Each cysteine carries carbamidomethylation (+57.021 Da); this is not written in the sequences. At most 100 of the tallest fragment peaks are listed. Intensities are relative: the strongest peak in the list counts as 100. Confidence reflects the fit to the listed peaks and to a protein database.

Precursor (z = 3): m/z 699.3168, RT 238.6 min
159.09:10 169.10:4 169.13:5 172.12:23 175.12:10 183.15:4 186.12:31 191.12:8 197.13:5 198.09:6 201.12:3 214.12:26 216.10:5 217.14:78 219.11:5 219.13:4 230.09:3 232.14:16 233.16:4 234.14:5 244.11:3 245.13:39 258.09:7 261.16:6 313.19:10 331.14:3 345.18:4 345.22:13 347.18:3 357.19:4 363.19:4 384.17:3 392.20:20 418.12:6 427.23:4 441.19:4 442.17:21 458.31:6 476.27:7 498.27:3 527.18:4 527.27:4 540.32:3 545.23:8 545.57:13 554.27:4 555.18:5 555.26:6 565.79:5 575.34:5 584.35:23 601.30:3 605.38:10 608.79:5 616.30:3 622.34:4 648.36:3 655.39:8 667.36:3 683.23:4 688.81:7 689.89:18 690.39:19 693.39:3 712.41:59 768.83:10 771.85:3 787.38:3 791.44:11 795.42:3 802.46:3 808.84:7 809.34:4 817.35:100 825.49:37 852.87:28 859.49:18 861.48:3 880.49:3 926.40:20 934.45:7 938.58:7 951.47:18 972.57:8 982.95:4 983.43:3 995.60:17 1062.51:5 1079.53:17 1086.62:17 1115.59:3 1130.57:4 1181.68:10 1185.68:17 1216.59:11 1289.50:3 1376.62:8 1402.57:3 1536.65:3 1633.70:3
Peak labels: AP internal 169.10; y1 175.12; FA-CO internal 191.12; a2 217.14; FA internal 219.11; PC-CO internal 230.09; y2 232.14; LF-CO internal 233.16; b2 245.13; PC internal 258.09; LF internal 261.16; y3 345.22; b3 392.20; PCC internal 418.12; y4 458.31; PCCH internal 555.18; y5 605.38; y10²⁺ 608.79; PCCHQ internal 683.23; y11²⁺ 688.81; y12²⁺ 768.83; y7 791.44; y13-NH3²⁺ 808.84; y13²⁺ 817.35; y14²⁺ 852.87; y15²⁺ 926.40; y8-NH3 934.45; y8 951.47; y16²⁺ 982.95; y9-NH3 1062.51; y9 1079.53; y10 1216.59; y11 1376.62; y12 1536.65; y13 1633.70
ID: MLFAPCCHQCGEFIIGR (99%)
Calculated mass: 2094.9260 Da | Precursor error: +1.2 ppm | Matched intensity: 47% | Cleavages seen: 15 of 16 | From protein: LIM and senescent cell antigen-like-containing domain protein 1 (LIMS1, P48059) | Observed mass: 2094.929 Da | Order not shown by the fragments: G11-E12

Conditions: Origin (species): Homo sapiens. Recorded for this sample: material: peripheral blood mononuclear cell nuclear extract; treatment: none (nuclear proteome); extract: nuclear extract, FASP digest; method: label-free, SAX fractionation; fraction: SAX pH 11. Fragmentation by HCD.